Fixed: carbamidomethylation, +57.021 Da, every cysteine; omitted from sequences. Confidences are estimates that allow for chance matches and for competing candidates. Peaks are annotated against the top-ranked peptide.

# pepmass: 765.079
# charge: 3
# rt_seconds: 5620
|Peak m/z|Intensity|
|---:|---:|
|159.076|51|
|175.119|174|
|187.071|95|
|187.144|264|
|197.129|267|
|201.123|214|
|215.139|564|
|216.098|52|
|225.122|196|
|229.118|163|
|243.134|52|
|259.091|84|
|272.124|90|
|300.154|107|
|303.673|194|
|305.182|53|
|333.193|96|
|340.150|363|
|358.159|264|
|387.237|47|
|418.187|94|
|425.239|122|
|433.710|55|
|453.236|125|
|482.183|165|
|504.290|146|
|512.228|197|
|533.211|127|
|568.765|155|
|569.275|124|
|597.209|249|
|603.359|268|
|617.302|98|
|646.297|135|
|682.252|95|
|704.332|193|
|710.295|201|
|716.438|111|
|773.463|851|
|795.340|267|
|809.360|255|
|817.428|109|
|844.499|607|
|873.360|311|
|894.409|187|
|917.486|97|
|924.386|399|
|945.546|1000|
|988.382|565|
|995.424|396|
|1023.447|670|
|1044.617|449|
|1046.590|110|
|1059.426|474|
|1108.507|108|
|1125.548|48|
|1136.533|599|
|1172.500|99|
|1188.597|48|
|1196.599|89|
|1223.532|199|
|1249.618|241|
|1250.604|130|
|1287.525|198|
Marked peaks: y_1 175.119, VT internal 201.123, VE internal 229.118, y_7^2 387.237, y_4 504.290, b_9^2 512.228, b_10^2 568.765, y_5 603.359, b_6 682.252, y_6 716.438, y_7 773.463, b_7 795.340, y_8 844.499, b_8 894.409, y_9 945.546, b_9 1023.447, y_10 1044.617, y_19^2 1046.590, b_10 1136.533, b_11 1249.618
Rank 1: SNDNHNIVELLVTAGIVNSKR - 0.99
Molecular formula: C97H165N31O33
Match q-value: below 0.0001
Protein: Tyrosine--tRNA ligase (tyrS, Q8DS44)
Precursor neutral mass: 2292.215 Da
Probably mixed in: EIDLADYLDM[Oxidation]CR/2 at m/z 765.33, with b_2 243.134, b_3 358.159, y_3 482.183, y_4 597.209, y_5 710.295, y_6 873.360, y_7 988.382, y_8 1059.426, y_9 1172.500

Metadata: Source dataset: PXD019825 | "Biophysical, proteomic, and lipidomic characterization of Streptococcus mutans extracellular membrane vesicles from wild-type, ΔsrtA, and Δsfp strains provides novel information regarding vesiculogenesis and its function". The biological source of the sample is Streptococcus mutans serotype C. Proteins were cut into peptides with trypsin. Tandem mass spectra were obtained on Q Exactive HF.